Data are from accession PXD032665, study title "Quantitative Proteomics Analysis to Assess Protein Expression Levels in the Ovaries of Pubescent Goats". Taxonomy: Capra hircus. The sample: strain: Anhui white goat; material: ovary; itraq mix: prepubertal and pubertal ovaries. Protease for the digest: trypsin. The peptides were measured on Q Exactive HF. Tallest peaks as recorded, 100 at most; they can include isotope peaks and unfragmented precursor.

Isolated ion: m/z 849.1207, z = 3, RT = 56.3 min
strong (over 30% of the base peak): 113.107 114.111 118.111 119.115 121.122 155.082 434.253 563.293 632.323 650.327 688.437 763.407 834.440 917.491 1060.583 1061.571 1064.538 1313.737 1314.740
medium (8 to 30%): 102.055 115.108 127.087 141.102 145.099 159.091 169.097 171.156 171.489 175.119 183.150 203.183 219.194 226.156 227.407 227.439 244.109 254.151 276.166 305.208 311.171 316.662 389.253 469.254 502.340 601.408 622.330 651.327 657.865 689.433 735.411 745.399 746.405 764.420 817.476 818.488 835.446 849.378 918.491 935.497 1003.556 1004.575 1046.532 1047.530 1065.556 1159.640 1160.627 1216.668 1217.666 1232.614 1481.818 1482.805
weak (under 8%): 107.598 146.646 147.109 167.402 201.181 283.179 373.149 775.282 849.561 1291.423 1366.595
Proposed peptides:
1. [iTRAQ8plex]-EESLATEPAPGVGWESVLLTR (99%)
Modifications: an iTRAQ 8-plex tag on the N-terminus
Chemical formula: C106[13C]7H181N28[15N]O37
Monoisotopic mass: 2544.3378 Da
Source protein: A-kinase anchor protein 2 C-terminal domain-containing protein (A0A8C2P1G8)
Location: 104-124
Taxon: Capra hircus
Measured neutral mass: 2544.340 Da
Order taken from the database: P8-A9
Identified fragments:
  175.119 y1 +R
  276.166 y2 +T
  389.253 y3 +L
  502.340 y4 +L
  601.408 y5 +V
  688.437 y6 +S
  817.476 y7 +E
  1003.556 y8 +W
  1060.583 y9 +G
  1159.640 y10 +V
  1216.668 y11 +G
  1313.737 y12 +P
  1481.818 y14 +PA
  434.253 b1 +[iTRAQ8plex]-E
  563.293 b2 +E
  650.327 b3 +S
  763.407 b4 +L
  834.440 b5 +A
  935.497 b6 +T
  1064.538 b7 +E
  1232.614 b9 +PA
  1047.530 y20-H2O^2
  632.323 b3-H2O
  745.399 b4-H2O
  917.491 b6-H2O
  1046.532 b7-H2O
  622.330 a3
  127.087 int PG-CO
  141.102 int PA-CO
  155.082 int PG
  169.097 int PA
  244.109 int GW
  254.151 int PGV
  311.171 int PGVG
  373.149 int GWE
  102.055 immonium E
  159.091 immonium W
  113.107 tag reporter
  114.111 tag reporter
  115.108 tag reporter
  118.111 tag reporter
  119.115 tag reporter
  121.122 tag reporter
  651.327 b3+i
  746.405 b4-H2O+i
  835.446 b5+i
  918.491 b6-H2O+i
  1217.666 y11+i
  1314.740 y12+i